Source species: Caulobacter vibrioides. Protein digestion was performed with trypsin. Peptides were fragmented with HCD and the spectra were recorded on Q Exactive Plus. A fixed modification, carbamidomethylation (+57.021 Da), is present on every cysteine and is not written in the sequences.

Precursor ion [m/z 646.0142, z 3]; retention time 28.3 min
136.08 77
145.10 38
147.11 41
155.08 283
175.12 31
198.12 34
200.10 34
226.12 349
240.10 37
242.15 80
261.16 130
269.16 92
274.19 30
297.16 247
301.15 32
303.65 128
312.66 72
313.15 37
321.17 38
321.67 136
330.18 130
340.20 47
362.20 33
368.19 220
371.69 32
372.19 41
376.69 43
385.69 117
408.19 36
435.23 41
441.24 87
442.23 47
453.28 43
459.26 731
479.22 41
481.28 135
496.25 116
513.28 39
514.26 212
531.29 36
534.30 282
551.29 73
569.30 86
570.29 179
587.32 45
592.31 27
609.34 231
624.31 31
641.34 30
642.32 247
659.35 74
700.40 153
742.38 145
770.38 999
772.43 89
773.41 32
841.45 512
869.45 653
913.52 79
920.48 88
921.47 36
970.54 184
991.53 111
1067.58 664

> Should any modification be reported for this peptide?
No reportable modification.

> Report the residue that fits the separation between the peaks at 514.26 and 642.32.
They sit 128.06 apart, and that matches glutamine (Q) (residue mass 128.06).

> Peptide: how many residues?
The peptide is 18 residues long.

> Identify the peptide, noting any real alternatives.
ERLDQQVPGAAALQPTNK [99%]

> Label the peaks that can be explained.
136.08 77 none
145.10 38 none
147.11 41 y1
155.08 283 internal PG
175.12 31 none
198.12 34 internal QP-CO
200.10 34 internal GAA
226.12 349 internal QP
240.10 37 none
242.15 80 internal LQ
261.16 130 y2
269.16 92 none
274.19 30 none
297.16 247 internal PGAA
301.15 32 none
303.65 128 none
312.66 72 b5-H2O^2+
313.15 37 b5-NH3^2+
321.17 38 none
321.67 136 b5^2+
330.18 130 none
340.20 47 none
362.20 33 y3
368.19 220 internal PGAAA
371.69 32 none
372.19 41 none
376.69 43 b6-H2O^2+
385.69 117 b6^2+
408.19 36 none
435.23 41 b7^2+
441.24 87 y4-H2O
442.23 47 y4-NH3
453.28 43 none
459.26 731 y4
479.22 41 none
481.28 135 internal PGAAAL
496.25 116 b4-H2O
513.28 39 internal RLDQ
514.26 212 b4
531.29 36 none
534.30 282 y11^2+
551.29 73 none
569.30 86 y5-H2O
570.29 179 y5-NH3
587.32 45 y5
592.31 27 none
609.34 231 none
624.31 31 b5-H2O
641.34 30 none
642.32 247 b5
659.35 74 none
700.40 153 y6
742.38 145 a6
770.38 999 b6
772.43 89 none
773.41 32 none
841.45 512 a7
869.45 653 b7
913.52 79 y9
920.48 88 none
921.47 36 none
970.54 184 none
991.53 111 none
1067.58 664 y11

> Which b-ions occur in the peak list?
b4, b5, b6 and b7.